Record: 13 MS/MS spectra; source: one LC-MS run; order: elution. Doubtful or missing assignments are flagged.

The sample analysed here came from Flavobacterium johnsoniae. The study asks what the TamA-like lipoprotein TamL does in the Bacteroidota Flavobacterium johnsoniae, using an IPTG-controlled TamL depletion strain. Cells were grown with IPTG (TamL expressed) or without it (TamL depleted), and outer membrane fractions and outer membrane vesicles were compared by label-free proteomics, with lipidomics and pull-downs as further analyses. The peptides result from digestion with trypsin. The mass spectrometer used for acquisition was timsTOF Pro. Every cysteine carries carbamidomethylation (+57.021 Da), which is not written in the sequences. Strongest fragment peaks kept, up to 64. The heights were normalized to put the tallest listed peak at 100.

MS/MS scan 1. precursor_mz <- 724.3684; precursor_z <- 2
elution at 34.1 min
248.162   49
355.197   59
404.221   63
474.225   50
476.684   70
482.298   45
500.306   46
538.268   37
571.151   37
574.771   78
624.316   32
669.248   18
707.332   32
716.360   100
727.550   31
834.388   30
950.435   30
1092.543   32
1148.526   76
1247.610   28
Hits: {"TVVTVNQN(+0.98)DDLTK": 0.45, "TVVTVNQ(+0.98)NDDLTK": 0.25}
The doubt is over which residue is modified.
Peaks accounted for, assuming the first:
248.162 y2
482.298 b5-H2O
500.306 b5
574.771 y10++
624.316 y11++
834.388 y7
1148.526 y10
1247.610 y11

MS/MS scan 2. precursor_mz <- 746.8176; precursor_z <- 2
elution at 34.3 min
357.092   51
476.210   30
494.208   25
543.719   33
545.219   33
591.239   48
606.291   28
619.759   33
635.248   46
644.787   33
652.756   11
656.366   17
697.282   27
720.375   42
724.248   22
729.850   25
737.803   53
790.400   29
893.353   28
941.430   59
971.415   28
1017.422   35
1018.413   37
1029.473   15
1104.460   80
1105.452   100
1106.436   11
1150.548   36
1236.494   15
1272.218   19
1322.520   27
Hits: {"VASMSN(+0.98)GDFYGSEK": 0.60}
Peaks accounted for:
476.210 b5
543.719 y10-H2O++
591.239 b6
652.756 y12-H2O++
697.282 y13++
737.803 p-H2O++
1017.422 y9
1104.460 y10
1322.520 y12

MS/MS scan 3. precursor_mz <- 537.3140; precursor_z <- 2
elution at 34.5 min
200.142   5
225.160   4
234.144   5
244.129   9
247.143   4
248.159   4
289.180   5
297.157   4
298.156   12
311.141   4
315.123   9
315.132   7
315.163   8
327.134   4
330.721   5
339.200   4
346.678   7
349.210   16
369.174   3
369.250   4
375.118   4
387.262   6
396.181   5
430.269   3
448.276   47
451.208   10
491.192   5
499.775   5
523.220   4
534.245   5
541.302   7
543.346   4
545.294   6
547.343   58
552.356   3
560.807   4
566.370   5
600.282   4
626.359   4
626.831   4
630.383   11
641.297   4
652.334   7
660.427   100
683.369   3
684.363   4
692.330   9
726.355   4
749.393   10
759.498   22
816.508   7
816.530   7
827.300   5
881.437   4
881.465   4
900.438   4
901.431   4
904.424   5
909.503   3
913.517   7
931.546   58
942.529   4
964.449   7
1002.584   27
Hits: {"AAN(+0.98)GVIVVTTK": 0.99}
Precursor mass error: +0.6 ppm
Bonds covered: 9 of 10
Peaks accounted for:
248.159 y2
315.132 b4
330.721 y6++
349.210 y3
369.250 int GVIV
396.181 b5-H2O
430.269 y4-H2O
448.276 y4
547.343 y5
626.359 b7
660.427 y6
759.498 y7
816.508 y8
909.503 b10-H2O
913.517 y9-H2O
931.546 y9
1002.584 y10

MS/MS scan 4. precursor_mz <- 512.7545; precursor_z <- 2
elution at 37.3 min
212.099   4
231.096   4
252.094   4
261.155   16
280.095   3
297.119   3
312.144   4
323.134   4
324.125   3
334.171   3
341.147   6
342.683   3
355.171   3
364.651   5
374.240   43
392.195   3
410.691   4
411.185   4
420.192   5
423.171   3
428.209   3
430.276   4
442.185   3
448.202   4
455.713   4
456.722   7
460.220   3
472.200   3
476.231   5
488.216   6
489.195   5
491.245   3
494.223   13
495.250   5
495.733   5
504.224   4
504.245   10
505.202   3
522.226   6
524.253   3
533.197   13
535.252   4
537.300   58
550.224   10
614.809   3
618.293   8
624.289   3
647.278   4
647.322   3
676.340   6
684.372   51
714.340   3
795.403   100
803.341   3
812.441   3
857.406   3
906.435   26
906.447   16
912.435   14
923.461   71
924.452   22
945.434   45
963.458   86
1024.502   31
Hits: {"TE(-18.01)QFYLGGK": 0.60, "T(-18.01)EQFYLGGK": 0.30}
The doubt is over which residue is modified.
Peaks accounted for, assuming the first:
261.155 y3
323.134 b3-H2O
324.125 b3-NH3
334.171 y6-NH3++
341.147 b3
342.683 y6++
374.240 y4
460.220 a4
488.216 b4
504.245 p-NH3++
537.300 y5
684.372 y6
795.403 y7-NH3
812.441 y7
906.435 y8-NH3
923.461 y8

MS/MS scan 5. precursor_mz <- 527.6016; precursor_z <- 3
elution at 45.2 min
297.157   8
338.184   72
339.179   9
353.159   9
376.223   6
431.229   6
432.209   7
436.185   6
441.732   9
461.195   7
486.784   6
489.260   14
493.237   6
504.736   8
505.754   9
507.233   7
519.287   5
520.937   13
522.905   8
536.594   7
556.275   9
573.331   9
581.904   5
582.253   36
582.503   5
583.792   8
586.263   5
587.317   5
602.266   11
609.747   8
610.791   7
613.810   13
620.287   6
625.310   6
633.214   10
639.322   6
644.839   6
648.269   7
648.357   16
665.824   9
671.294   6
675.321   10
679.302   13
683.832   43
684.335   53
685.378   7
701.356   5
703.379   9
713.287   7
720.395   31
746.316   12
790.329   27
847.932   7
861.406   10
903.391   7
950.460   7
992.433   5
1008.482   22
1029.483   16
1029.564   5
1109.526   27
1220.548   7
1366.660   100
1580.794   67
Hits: {"TIKETFVT(-18.01)PEDYR": 0.85}
Precursor mass error: -3.3 ppm
Bonds covered: 7 of 12
Peaks accounted for:
338.184 y2
431.229 int TFVT(-18.01)
436.185 y3-NH3
504.736 y8++
573.331 b5
582.253 y4
610.791 y10-H2O++
613.810 b11-NH3++
675.321 y11-NH3++
679.302 y5
683.832 y11++
684.335 y11++ M+1
703.379 b6-NH3
720.395 b6
861.406 y7
1008.482 y8
1109.526 y9
1220.548 y10-H2O
1366.660 y11
1580.794 p

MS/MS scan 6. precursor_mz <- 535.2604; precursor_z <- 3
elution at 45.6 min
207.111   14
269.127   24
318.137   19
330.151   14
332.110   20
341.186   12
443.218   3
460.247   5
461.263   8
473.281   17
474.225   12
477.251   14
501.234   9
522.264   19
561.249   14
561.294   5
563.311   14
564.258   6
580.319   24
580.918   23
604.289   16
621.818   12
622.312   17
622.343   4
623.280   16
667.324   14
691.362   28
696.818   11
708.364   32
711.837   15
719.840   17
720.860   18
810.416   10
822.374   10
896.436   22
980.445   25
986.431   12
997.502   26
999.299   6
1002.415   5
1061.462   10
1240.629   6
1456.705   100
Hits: {"FSEDKTSTFTFS(-18.01)PK": 0.75, "FSEDKTSTFT(-18.01)FSPK": 0.15}
The doubt is over which residue is modified.
Peaks accounted for, assuming the first:
207.111 a2
332.110 int SED
460.247 y4
561.294 y5
563.311 y10++
564.258 b10-NH3++
708.364 y6
719.840 y13-H2O++
896.436 y8
997.502 y9
1240.629 y11
1456.705 y13

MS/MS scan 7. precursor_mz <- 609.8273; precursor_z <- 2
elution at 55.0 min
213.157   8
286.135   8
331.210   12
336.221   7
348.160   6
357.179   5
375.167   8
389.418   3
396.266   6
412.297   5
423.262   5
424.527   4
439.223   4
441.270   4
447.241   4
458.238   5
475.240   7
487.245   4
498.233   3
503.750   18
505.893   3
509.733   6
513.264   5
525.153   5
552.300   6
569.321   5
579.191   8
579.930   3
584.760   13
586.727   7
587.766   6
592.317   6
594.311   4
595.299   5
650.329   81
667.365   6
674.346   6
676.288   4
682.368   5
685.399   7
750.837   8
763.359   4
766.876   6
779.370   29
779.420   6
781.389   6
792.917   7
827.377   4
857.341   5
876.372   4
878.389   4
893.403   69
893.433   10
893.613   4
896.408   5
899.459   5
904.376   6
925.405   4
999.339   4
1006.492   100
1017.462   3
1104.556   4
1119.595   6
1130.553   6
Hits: {"VLLNEGFN(+0.98)GVR": 0.85}
Precursor mass error: -0.3 ppm
Bonds covered: 6 of 10
Peaks accounted for:
213.157 b2
331.210 y3
357.179 int LNE
423.262 b4-NH3
503.750 y9++
552.300 b5-NH3
569.321 b5
650.329 y6
779.370 y7
876.372 y8-NH3
893.403 y8
1006.492 y9
1119.595 y10

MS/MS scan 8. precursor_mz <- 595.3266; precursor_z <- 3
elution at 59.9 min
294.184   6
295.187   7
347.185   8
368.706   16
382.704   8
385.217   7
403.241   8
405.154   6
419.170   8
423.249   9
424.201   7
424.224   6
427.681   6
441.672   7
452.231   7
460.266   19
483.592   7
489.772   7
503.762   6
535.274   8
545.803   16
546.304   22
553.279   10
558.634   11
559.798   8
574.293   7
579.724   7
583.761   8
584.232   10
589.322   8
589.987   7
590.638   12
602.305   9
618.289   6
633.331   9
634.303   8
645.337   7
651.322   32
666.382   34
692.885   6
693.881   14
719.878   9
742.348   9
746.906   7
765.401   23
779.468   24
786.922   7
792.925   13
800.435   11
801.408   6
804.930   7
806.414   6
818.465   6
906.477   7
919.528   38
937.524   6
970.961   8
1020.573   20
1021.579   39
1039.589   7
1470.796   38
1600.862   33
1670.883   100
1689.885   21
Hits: {"IAQSHNITGT(-18.01)IGTTIFK": 0.60, "IAQSHNIT(-18.01)GTIGTTIFK": 0.25}
The doubt is over which residue is modified.
Peaks accounted for, assuming the first:
294.184 y2
382.704 b7++
423.249 y8-NH3++
424.224 b8-H2O++
460.266 y9++
559.798 b11++
589.322 p-H2O+++
634.303 b6-NH3
651.322 b6
666.382 y6
692.885 y13++
779.468 y7
800.435 y15++
919.528 y9
1020.573 y10
1670.883 y16

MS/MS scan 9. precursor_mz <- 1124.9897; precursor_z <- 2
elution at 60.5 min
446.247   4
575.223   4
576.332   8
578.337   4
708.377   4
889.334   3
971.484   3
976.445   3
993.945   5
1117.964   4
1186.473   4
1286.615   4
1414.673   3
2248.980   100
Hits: {"MMCLN(+0.98)GQQGEQTYMSTLQK": 0.40, "MMCLNGQQGEQ(+0.98)TYMSTLQK": 0.05, "MMCLNGQ(+0.98)QGEQTYMSTLQK": 0.05, "MMCLNGQQ(+0.98)GEQTYMSTLQK": 0.05}
The doubt is over which residue is modified.
Peaks accounted for, assuming the first:
576.332 y5
971.484 y8
993.945 y17++
2248.980 p

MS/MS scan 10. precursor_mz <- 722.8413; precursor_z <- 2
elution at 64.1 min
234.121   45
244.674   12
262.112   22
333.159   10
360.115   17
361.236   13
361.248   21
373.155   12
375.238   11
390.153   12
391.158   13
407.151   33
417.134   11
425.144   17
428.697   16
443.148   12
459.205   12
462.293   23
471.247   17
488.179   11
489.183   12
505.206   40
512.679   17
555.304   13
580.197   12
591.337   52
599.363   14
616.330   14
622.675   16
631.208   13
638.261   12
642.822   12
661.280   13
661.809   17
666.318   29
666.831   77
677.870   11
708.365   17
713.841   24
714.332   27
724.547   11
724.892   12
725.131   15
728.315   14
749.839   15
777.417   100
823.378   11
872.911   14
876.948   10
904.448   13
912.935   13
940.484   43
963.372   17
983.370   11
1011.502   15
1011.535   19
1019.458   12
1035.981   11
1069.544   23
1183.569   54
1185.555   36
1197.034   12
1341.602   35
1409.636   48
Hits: {"NFN(+0.98)GAYWETTIK": 0.95}
Precursor mass error: +0.7 ppm
Bonds covered: 6 of 11
Peaks accounted for:
234.121 a2
360.115 b3-NH3
361.248 y3
462.293 y4
488.179 b5-NH3
505.206 b5
591.337 y5
713.841 p-H2O++
714.332 p-NH3++
777.417 y6
940.484 y7
1183.569 y10

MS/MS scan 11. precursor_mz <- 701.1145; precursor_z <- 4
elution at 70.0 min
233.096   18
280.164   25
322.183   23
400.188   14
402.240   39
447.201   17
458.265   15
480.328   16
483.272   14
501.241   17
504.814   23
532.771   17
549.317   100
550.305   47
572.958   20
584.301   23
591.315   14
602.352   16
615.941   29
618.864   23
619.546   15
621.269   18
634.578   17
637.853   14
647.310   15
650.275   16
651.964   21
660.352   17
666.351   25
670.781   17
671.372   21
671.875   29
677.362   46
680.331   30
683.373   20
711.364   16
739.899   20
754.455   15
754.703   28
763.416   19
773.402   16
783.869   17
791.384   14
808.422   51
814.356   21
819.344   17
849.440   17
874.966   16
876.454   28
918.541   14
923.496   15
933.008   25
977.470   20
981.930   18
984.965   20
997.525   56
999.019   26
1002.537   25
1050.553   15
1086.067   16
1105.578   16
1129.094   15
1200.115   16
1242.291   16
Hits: {"NNPDLRPIKTN(+0.98)TTEVGLEMQFLNR": 0.60}
Peaks accounted for:
402.240 y3
458.265 int IKTN(+0.98)
549.317 y4
660.352 y5-NH3
677.362 y5
683.373 b12++
791.384 y6-NH3
808.422 y6
876.454 b16++
933.008 b17++
997.525 b18++
1050.553 y8

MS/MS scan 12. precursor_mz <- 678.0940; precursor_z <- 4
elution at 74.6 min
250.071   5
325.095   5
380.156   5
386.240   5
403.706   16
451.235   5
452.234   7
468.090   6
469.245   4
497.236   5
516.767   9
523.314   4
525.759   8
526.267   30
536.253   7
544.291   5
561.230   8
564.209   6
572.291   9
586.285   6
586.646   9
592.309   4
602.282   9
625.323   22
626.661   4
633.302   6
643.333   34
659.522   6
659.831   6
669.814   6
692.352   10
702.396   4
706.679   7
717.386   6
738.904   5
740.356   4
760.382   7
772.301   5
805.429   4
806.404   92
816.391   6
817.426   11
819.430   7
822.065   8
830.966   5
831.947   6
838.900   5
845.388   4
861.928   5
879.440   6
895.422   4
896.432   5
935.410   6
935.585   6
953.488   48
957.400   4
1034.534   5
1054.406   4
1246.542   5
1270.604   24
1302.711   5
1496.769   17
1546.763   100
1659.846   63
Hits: {"YIGLKDENTHFLDLPFYET(-18.01)GQVK": 0.60, "YIGLKDENTHFLDLPFYE(-18.01)TGQVK": 0.25}
The doubt is over which residue is modified.
Peaks accounted for, assuming the first:
403.706 y7++
516.767 y9-H2O++
525.759 y9++
586.285 b10++
625.323 y6-H2O
643.333 y6
659.831 b11++
760.382 b19+++
806.404 y7
819.430 b7
822.065 b21+++
953.488 y8
1034.534 b9
1546.763 b13
1659.846 b14

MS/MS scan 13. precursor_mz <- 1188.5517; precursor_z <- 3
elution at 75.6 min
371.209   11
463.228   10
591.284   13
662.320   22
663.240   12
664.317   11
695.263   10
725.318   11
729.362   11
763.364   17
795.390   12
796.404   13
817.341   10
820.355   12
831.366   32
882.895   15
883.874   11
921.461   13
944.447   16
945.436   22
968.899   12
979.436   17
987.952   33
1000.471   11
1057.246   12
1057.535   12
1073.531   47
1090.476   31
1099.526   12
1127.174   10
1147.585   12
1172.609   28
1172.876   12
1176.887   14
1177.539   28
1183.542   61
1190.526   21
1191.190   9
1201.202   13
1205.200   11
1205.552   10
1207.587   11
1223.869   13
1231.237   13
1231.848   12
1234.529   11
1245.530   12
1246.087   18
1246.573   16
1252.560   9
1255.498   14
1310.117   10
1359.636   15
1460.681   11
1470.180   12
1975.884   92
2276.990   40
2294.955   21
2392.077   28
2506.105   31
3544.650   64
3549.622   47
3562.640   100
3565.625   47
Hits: {"AIGQSNEMLIVIDGM(+15.99)PINNGNN(+0.98)TNDGTTAQSSGGR": 0.60, "AIGQSNEM(+15.99)LIVIDGMPINNGNNTN(+0.98)DGTTAQSSGGR": 0.10, "AIGQSNEM(+15.99)LIVIDGMPINN(+0.98)GNNTNDGTTAQSSGGR": 0.10}
The doubt is over which residue is modified.
Peaks accounted for, assuming the first:
463.228 y5
591.284 y6
662.320 y7
763.364 y8
817.341 y17-H2O++
831.366 b8
944.447 b9
979.436 y20-H2O++
1057.535 b10
1090.476 y22++
1127.174 y33+++
1234.529 y13-NH3
1245.530 y25-NH3++
1975.884 y20
2294.955 y23